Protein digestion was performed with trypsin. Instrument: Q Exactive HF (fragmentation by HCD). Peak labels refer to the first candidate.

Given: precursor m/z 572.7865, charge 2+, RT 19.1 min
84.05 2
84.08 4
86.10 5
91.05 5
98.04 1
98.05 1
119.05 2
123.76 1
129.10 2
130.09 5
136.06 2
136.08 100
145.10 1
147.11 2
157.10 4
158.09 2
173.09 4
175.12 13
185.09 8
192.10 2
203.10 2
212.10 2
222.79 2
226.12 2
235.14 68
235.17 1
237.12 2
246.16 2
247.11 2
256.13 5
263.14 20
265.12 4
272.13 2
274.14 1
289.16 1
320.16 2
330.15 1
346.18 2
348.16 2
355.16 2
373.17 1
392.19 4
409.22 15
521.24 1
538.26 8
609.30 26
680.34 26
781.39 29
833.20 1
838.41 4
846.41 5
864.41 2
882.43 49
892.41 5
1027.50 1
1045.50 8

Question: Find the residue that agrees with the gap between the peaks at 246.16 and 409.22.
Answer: Observed difference: 163.06. Matching residue: tyrosine (Y). Residue mass: 163.06.

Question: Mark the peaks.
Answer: imm. Y = 136.08 | a2 = 235.14 | y8 = 882.43 | y7 = 781.39 | y5 = 609.30 | y6 = 680.34 | b2 = 263.14 | y3 = 409.22 | y1 = 175.12 | y9 = 1045.50 | TT-18 internal = 185.09 | y4 = 538.26 | YT internal = 265.12 | y3-17 = 392.19 | TA internal = 173.09 | y2 = 246.16 | TT internal = 203.10 | y1-17 = 158.09 | b3-18 = 346.18 | imm. E-18 = 84.05 | YT-28 internal = 237.12 | AAE internal = 272.13 | YT-18 internal = 247.11 | TA-28 internal = 145.10 | y9-18 = 1027.50 | TAAE internal = 373.17 | y4-17 = 521.24

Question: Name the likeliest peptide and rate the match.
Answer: {"VYTTAAEYAR": 0.99}

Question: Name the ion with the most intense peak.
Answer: The signal at m/z 136.08 is annotated imm. Y: the immonium ion of tyrosine.